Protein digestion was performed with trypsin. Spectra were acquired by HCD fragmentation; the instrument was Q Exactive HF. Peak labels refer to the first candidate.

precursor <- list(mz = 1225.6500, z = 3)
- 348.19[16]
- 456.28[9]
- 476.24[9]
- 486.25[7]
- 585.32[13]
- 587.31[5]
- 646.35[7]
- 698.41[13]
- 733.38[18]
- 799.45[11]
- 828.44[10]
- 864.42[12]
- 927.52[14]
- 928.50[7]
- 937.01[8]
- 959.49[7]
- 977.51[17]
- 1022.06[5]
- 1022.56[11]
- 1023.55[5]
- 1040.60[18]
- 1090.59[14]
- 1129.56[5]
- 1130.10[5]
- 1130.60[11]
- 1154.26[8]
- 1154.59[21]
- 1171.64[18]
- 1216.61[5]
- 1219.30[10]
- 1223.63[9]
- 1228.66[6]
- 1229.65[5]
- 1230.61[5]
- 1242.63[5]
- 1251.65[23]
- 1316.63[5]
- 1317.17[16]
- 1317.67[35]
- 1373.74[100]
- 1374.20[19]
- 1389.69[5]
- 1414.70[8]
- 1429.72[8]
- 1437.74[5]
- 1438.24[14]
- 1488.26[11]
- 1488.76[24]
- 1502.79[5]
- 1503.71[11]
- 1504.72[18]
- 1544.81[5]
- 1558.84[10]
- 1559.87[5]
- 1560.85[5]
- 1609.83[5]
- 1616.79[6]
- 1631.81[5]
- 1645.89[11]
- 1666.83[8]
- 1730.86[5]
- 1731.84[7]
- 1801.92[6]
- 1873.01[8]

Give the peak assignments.
348.19 is y4; 476.24 is y5; 646.35 is y7; 733.38 is y8; 864.42 is y9; 977.51 is y10; 1090.59 is y11; 1373.74 is y14; 1558.84 is y16; 1645.89 is y17; 1873.01 is y19; 937.01 is y19^2; 1731.84 is y34^2; 456.28 is b4; 585.32 is b5; 698.41 is b6; 799.45 is b7; 927.52 is b8; 1040.60 is b9; 959.49 is y10-18; 1171.64 is y12-18; 928.50 is y19-17^2; 1429.72 is y29-18^2; 486.25 is int. KDEL

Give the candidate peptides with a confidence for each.
  IVKDELTQLM[Oxidation]GGESEGVNLSGKPSVILMSGLQGSGK, 90%

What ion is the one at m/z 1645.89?
You are looking at y17 at m/z 1645.89, which corresponds to the last 17 residues (SGKPSVILMSGLQGSGK), charge 1+.

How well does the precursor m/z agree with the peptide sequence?
The expected m/z is 1225.6375, making the error +10.2 ppm.

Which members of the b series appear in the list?
b4, b5, b6, b7, b8 and b9.

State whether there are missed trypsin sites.
Missed cleavages: 1; C-terminal to K3.